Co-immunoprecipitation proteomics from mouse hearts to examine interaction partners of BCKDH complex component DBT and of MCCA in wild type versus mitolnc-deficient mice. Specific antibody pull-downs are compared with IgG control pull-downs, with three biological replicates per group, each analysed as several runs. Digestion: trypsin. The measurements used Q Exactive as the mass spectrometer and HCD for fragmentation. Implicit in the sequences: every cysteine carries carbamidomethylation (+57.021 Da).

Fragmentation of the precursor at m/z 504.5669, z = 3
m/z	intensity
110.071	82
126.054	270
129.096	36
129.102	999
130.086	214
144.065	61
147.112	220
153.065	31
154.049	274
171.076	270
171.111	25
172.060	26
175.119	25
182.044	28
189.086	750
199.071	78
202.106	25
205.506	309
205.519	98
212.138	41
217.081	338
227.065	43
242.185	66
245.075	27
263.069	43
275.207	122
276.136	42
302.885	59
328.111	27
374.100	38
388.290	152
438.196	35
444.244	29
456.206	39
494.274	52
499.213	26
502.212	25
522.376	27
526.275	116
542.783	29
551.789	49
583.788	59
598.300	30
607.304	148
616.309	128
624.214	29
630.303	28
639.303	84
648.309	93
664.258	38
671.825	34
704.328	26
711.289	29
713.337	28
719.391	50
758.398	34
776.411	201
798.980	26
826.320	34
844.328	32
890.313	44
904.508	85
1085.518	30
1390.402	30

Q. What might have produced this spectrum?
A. SEEDM(ox)KGSEDLKK (confidence 99%)

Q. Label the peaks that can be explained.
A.
129.10	y1-H2O
130.09	y1-NH3
147.11	y1
189.09	a2
199.07	b2-H2O
217.08	b2
227.07	internal ED-H2O
242.19	internal LK
245.08	internal ED
263.07	internal DM(ox)
275.21	y2
276.14	internal M(ox)K
328.11	b3-H2O
388.29	y3
444.24	y8-NH3++
494.27	y9-CH4SO++
526.28	y9++
551.79	y10-CH4SO++
583.79	y10++
616.31	y11-CH4SO++
639.30	y11-H2O++
648.31	y11++
719.39	y6
758.40	y7-H2O
776.41	y7
904.51	y8

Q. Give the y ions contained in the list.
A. y1, y2, y3, y6, y7, y8, y9, y10 and y11.

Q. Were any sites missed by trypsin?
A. 2; cleavage was missed after K6 and K12.

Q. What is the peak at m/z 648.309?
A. The ion y11++ gives the peak at m/z 648.309; it corresponds to the last 11 residues (EDMKGSEDLKK), charge 2+.